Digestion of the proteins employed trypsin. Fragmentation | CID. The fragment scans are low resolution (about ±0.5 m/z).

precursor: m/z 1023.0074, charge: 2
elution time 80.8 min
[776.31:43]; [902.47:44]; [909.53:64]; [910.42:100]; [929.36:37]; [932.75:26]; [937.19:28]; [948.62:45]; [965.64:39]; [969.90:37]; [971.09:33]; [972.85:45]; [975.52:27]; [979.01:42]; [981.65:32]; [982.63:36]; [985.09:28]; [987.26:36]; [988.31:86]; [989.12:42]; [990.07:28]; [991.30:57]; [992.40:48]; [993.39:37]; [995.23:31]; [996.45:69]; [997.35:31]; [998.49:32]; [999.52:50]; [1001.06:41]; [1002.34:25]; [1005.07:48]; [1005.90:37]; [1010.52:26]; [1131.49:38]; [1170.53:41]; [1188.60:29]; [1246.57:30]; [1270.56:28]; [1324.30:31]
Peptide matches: {"(+57.02)-VAGTGEGGLEELVEELNSGK": "tentative"}
Fragment annotation:
ion	m/z
y7	776.31
y9	988.31
y11	1246.57
y18^2	909.53
b12	1170.53
y9 M+1	989.12